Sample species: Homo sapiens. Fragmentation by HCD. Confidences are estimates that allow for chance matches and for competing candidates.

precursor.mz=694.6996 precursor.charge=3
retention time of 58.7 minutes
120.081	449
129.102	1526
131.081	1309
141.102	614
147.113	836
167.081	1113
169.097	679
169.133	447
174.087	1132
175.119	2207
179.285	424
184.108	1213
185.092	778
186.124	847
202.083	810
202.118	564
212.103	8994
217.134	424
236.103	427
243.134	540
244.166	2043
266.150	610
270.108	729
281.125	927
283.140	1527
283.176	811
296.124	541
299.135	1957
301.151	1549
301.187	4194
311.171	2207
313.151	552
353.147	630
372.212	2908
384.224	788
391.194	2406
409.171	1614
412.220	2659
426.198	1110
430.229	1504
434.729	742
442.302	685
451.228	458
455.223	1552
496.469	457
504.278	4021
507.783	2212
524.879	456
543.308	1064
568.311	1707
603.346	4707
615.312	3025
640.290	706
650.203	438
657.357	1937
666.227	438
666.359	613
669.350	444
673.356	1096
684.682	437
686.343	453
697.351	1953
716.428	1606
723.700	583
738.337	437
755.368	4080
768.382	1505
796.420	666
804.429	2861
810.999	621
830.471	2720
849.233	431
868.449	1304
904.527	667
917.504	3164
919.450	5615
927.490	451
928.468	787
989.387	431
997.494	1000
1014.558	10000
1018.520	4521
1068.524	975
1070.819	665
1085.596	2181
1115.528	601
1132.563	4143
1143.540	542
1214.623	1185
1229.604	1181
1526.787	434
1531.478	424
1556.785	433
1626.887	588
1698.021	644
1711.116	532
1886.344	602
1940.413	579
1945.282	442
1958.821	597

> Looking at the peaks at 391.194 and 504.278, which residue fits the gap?
The two peaks differ by 113.084; this matches leucine or isoleucine (L/I), residue mass 113.084.

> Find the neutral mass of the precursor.
By the relation M = (m/z − 1.00728) × 3, M is 2081.077 Da.

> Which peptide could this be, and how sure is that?
NSVKGPGDLEAPSNLVISER
ID confidence: confident

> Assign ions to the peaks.
a2 = 174.087; y1 = 175.119; b2 = 202.083; GPG internal = 212.103; PGD internal = 270.108; PSN-H2O internal = 281.125; b3-H2O = 283.140; KGP internal = 283.176; PSN internal = 299.135; b3 = 301.151; y3 = 391.194; b4-NH3 = 412.220; b9^2 = 434.729; y4 = 504.278; y9^2 = 507.783; y5 = 603.346; y6 = 716.428; b8-NH3 = 738.337; b8 = 755.368; y7 = 830.471; b9 = 868.449; y8 = 917.504; b10 = 997.494; y9 = 1014.558; b11 = 1068.524; y10 = 1085.596

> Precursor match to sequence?
A theoretical m/z of 694.6990 puts the error at +0.8 ppm.